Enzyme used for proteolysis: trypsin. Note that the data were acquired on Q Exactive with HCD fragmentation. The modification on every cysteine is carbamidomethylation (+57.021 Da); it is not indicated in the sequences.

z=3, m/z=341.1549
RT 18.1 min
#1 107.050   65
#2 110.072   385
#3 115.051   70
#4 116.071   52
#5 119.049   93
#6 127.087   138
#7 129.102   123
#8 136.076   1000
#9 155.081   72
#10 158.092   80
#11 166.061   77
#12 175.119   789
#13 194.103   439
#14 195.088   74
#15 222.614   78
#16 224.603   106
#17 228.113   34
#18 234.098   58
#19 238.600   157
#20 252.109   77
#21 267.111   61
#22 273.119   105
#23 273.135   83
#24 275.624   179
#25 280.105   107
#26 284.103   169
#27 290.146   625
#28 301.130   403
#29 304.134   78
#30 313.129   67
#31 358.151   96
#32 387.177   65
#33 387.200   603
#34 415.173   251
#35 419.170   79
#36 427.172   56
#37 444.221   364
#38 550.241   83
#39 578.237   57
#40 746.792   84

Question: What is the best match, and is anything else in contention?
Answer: YHGGYGPDR
Confidence: 99%
Competing matches: none found

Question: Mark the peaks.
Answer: 110.072 is H immonium, 115.051 is internal GG, 127.087 is internal GP-CO, 136.076 is Y immonium, 155.081 is internal GP, 158.092 is y1-NH3, 175.119 is y1, 194.103 is y3(2+), 195.088 is internal HG, 222.614 is y4(2+), 252.109 is internal HGG, 273.119 is y2-NH3, 273.135 is a2, 290.146 is y2, 301.130 is b2, 358.151 is b3, 387.177 is a4, 387.200 is y3, 415.173 is b4, 444.221 is y4, 550.241 is a5, 578.237 is b5

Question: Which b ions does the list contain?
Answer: b2, b3, b4 and b5.

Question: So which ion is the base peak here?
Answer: m/z: 136.076 | Ion: Y immonium | Description: the immonium ion of tyrosine